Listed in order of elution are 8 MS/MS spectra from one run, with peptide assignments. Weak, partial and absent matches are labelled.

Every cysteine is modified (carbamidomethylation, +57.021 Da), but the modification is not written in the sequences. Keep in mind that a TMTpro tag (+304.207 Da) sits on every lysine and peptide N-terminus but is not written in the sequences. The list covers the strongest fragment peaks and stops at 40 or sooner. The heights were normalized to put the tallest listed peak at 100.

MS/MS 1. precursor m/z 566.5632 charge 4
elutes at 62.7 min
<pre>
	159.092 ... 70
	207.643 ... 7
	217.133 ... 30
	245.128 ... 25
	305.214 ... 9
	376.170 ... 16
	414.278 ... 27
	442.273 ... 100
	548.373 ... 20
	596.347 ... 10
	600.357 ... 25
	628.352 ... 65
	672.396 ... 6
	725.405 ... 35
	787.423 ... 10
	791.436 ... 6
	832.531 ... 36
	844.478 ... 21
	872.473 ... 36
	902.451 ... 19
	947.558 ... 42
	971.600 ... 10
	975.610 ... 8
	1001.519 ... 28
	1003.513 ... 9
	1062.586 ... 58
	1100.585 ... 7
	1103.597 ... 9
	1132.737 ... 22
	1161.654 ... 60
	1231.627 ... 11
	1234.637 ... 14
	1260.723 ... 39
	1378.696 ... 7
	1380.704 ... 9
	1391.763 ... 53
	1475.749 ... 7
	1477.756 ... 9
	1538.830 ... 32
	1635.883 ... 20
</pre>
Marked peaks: no ion series assigned
Possible sequences: no peptide assigned
Neutral mass: 2262.224 Da

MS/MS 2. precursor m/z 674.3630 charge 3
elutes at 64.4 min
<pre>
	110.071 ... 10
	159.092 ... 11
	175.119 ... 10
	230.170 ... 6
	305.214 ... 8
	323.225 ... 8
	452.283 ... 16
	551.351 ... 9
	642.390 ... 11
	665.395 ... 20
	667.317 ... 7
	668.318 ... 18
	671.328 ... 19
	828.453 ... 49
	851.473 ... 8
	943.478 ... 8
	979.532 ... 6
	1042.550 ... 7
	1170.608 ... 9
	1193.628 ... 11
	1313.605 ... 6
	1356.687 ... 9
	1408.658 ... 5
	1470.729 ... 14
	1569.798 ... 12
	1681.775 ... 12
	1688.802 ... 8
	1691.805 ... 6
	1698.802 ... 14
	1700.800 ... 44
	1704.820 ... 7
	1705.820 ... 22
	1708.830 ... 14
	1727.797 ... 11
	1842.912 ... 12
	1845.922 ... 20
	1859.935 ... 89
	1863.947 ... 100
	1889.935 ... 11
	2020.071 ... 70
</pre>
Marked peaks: no ion series assigned
Possible sequences: none found
Neutral mass: 2020.067 Da

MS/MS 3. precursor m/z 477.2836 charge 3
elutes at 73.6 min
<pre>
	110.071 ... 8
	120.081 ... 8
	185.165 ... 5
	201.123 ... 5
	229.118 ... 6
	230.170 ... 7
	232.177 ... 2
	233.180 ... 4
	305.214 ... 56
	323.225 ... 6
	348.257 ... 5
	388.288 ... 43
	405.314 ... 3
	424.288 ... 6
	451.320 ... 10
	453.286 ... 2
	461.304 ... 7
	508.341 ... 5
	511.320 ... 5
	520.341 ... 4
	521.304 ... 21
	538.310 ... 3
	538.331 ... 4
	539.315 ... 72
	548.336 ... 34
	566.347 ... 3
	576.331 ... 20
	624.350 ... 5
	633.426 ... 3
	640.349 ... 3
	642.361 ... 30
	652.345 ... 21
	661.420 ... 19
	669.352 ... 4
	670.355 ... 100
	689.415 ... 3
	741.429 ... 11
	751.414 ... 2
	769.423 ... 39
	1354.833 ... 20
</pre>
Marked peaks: no ion series assigned
Possible sequences: no confident match
Neutral mass: 1428.829 Da

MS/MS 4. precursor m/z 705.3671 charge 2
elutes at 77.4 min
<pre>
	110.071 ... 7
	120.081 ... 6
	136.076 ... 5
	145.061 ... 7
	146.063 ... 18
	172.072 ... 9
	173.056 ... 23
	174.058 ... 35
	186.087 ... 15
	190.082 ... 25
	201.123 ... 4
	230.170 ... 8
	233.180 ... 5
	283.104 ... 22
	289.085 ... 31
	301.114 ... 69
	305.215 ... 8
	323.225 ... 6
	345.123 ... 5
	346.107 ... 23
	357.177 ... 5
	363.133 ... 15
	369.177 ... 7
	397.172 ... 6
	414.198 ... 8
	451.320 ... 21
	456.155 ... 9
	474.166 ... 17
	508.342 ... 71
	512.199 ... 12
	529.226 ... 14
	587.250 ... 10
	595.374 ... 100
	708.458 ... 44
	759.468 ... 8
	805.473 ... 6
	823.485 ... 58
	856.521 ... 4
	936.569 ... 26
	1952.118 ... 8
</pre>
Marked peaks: no ion series assigned
Possible sequences: unknown
Neutral mass: 1408.720 Da

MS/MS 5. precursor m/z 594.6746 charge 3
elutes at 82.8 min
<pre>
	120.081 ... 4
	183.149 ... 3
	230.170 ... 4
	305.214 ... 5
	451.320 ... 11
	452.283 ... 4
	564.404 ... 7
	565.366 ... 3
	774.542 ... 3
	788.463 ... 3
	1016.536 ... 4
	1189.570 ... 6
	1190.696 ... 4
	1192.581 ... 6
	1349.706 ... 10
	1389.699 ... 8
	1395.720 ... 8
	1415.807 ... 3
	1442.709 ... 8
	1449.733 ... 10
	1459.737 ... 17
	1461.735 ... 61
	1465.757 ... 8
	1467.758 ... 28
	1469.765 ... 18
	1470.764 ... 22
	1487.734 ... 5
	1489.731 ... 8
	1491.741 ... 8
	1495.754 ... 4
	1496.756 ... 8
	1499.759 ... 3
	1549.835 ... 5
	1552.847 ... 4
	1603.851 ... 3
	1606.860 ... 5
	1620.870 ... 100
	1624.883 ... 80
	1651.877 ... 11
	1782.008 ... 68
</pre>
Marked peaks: 1782.01 (prec), 451.32 (y1), 305.21 (whole tag), 452.28 (b1), 120.08 (immonium F), 565.37 (y2)
Possible sequences: {"FTGPLYYANK": "long shot, 30%", "anything else": "likely, 70%"}
Neutral mass: 1781.002 Da

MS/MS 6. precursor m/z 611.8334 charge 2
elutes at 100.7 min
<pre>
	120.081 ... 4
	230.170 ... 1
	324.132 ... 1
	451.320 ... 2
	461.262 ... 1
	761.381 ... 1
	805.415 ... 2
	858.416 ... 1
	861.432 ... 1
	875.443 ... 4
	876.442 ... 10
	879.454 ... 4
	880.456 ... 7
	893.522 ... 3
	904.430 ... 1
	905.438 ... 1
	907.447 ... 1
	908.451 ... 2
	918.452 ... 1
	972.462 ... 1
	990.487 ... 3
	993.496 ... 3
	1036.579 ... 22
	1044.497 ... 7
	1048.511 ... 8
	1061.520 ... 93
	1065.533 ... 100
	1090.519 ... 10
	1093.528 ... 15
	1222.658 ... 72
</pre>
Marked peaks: no ion series assigned
Possible sequences: none found
Neutral mass: 1221.652 Da

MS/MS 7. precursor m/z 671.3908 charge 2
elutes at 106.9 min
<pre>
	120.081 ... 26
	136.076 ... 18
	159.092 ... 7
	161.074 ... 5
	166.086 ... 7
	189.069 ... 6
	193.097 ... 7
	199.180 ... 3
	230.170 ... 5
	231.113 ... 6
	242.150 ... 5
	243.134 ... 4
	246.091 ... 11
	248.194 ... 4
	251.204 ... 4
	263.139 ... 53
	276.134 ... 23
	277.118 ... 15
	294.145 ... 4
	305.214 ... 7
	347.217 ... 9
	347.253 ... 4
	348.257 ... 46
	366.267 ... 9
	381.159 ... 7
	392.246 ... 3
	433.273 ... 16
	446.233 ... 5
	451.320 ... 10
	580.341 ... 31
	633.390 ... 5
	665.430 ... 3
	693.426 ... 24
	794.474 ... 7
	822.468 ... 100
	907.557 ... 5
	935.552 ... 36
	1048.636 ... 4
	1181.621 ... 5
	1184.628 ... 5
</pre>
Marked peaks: no ion series assigned
Possible sequences: no reliable match
Neutral mass: 1340.767 Da

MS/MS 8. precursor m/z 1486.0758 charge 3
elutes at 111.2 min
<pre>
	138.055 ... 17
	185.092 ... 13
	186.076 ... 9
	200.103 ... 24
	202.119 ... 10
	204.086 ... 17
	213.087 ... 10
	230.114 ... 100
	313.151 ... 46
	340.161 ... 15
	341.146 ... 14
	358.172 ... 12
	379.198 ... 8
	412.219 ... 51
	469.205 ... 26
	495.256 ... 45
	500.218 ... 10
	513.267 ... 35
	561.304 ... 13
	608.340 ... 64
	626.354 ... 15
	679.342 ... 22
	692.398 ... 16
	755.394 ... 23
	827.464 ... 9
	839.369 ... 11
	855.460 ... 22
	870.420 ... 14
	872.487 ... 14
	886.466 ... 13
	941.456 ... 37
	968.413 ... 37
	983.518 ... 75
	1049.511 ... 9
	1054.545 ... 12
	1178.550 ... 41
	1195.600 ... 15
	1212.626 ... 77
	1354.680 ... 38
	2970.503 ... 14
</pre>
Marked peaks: no ion series assigned
Possible sequences: none found
Neutral mass: 4455.206 Da

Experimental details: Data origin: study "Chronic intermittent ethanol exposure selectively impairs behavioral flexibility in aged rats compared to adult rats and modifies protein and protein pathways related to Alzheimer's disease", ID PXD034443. Biological source: Rattus norvegicus. Sample conditions: material: hippocampus; time: aged (70 weeks old at start); tmt mix: ethanol gavage and water gavage rats; fraction: 15. The digestion used trypsin. The instrument used was Q Exactive HF.